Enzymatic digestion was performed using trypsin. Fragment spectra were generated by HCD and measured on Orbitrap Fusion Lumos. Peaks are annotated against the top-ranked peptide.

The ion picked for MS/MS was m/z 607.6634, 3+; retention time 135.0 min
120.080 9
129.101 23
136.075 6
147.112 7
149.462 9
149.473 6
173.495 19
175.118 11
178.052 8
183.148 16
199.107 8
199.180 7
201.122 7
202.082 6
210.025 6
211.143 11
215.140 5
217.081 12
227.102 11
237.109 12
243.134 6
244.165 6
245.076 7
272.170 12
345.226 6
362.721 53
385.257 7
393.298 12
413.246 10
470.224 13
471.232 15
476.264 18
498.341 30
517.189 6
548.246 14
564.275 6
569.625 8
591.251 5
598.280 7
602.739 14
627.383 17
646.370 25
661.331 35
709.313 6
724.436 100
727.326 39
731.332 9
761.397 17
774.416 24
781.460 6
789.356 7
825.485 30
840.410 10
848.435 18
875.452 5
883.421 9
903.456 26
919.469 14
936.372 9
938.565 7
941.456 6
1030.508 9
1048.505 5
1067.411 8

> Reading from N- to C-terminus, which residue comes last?
Arginine, R.

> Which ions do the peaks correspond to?
y1 +R 175.118
y2 +P 272.170
y3 +L 385.257
y4 +L 498.341
y5 +E 627.383
y6 +P 724.436
y6++ 362.721
y7 +T 825.485
y7++ 413.246
y8 +I 938.565
b9 883.421
a2 129.101
PLSGD internal 470.224
PLSGDQ internal 598.280

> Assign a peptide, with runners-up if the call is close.
* GVPLSGDQEITPELLPR: 99%
Probable co-eluting peptide: RFDEILEASDGIMVAR, charge 3, m/z 607.98; its peaks: y3 345.226, y4 476.264, b4 548.246, y6 646.370, b5 661.331, y7 761.397, b6 774.416, y8 848.435, b7 903.456, y9 919.469, y10 1048.505